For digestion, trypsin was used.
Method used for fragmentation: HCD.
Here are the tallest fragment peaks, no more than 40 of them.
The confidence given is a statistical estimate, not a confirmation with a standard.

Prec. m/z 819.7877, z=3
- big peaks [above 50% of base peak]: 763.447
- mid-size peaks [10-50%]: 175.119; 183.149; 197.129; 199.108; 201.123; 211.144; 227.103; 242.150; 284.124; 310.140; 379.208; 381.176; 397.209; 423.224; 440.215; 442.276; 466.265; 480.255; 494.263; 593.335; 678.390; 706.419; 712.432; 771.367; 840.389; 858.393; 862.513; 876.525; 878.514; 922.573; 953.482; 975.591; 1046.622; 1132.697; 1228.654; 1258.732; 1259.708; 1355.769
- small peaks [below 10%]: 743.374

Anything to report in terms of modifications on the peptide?
Negative.

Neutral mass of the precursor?
Neutral mass = 3 × (m/z − 1.00728) = 2456.341 Da.

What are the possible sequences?
* ESLQMSLSLLPPDALVGLITFGR - 0.99

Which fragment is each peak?
175.119 -> y(1) | 183.149 -> internal LP-CO | 201.123 -> internal SL | 211.144 -> internal LP | 242.150 -> internal LQ | 284.124 -> internal PDA | 310.140 -> internal PPD | 379.208 -> y(3) | 381.176 -> internal PPDA | 397.209 -> internal PDAL | 423.224 -> internal LPPD | 440.215 -> b(4)-H2O | 480.255 -> y(4) | 494.263 -> internal PPDAL | 593.335 -> y(5) | 678.390 -> y(13)++ | 706.419 -> y(6) | 763.447 -> y(7) | 771.367 -> b(7)-H2O | 858.393 -> b(8)-H2O | 862.513 -> y(8) | 975.591 -> y(9) | 1046.622 -> y(10) | 1258.732 -> y(12) | 1355.769 -> y(13)

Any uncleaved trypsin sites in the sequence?
Missed cleavages: none.

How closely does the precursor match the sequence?
Compared with the calculated m/z (819.7856), the error amounts to +2.6 ppm.